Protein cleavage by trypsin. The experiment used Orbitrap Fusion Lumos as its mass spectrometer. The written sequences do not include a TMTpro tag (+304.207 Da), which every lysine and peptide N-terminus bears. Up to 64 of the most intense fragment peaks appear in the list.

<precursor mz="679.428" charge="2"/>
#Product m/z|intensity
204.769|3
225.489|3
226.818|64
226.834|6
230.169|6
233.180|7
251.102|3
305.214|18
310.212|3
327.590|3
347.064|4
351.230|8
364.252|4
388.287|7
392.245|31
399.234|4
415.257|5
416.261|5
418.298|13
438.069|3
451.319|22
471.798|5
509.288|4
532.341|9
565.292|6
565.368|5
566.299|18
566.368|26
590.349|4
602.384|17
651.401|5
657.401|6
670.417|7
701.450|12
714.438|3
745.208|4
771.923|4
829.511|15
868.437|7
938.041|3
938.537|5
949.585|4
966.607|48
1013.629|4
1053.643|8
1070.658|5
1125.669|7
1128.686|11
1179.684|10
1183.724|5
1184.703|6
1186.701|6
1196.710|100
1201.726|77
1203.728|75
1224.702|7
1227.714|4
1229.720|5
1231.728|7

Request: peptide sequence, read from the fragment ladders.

The precursor has m/z 679.428 and charge 2+, which gives a neutral mass of 1356.841 Da.

For the y series, read from the C-terminus and start from water plus a proton (19.018):
y(n) 416.261: +397.243 = unidentified residues
y(n) 657.401: +241.140 = a gap (could be L/I + Q, in either order)
y(n) 966.607: +309.206 = unidentified residues
Whole peptide (MH+) minus the last y ion: 391.24 = S with the terminal +304.21

Start at 1.007 (a proton) and follow the b series from the N-terminus:
b1 392.245: +391.238 = S with the terminal +304.21
b3 602.384: +210.139 = a gap (could be L/I + P, in either order)
b4 701.450: +99.066 = V
b5 829.511: +128.061 = Q
b7 1013.629: +184.118 = a gap (could be A + L/I, in either order)
b8 1070.658: +57.029 = G
b9 1183.724: +113.066 = L/I
The last b ion falls 156.11 short of MH+ minus water, which corresponds to R

Joining the ladders at b 829.511 and y 416.261: 113.08 = L/I
Joining the ladders at b 1013.629 and y 416.261: 71.03 = A

From these steps alone: S[gap 210.139]VQLAGLR. Any L could be I.

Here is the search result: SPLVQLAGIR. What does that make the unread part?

210.139: PL, 210.137 by calculation
Peptide mass: 1356.841 Da (calculated).

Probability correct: 0.99
Peaks accounted for:
y4	416.261
y6	657.401
y9	966.607
b1	392.245
b3	602.384
b4	701.450
b5	829.511
b7	1013.629
b8	1070.658
b9	1183.724
y4-NH3	399.234
y9-NH3	949.585
a1	364.252
precursor-H2O 2+	670.417
int. PLV	310.212
intact tag	305.214